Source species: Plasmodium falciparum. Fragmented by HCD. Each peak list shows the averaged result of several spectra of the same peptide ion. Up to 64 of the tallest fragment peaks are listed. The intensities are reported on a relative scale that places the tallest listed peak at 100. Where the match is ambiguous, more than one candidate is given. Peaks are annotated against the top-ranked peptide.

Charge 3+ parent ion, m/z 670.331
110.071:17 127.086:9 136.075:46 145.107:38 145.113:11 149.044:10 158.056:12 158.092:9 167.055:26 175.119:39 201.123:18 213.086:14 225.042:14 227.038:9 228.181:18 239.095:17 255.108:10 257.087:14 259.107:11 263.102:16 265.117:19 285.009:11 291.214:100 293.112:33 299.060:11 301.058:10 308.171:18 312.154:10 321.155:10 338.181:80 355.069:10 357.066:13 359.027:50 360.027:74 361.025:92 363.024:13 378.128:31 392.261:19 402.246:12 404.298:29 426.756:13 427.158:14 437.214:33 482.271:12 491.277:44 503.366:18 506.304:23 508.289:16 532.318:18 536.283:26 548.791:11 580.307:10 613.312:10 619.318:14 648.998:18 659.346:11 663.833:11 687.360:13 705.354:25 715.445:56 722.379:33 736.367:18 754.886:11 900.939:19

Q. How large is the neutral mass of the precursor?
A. 2007.971 Da; that is (m/z − 1.00728) times 3.

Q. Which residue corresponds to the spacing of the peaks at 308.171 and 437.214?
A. The residue mass of glutamate (E) is 129.043, which matches the gap of 129.043.

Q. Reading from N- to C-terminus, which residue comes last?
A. Arginine [R].

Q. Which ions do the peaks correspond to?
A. 136.08 [imm. Y] | 145.11 [tag ion] | 158.09 [y1-NH3+] | 175.12 [y1+] | 308.17 [b1+] | 321.16 [y2-NH3+] | 338.18 [y2+] | 378.13 [internal M[Oxidation]TE] | 426.76 [y5++] | 437.21 [b2+] | 482.27 [y6-H2O++] | 491.28 [y6++] | 508.29 [a3+] | 536.28 [b3+] | 548.79 [y7++] | 580.31 [y4+] | 613.31 [y8++] | 619.32 [b4-CH4SO+] | 649.00 [p-CH4SO+++] | 663.83 [y9++]

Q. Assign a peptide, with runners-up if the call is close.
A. {"[iTRAQ4plex]-YEVM[Oxidation]TEDEK[iTRAQ4plex]IEYR": 0.99}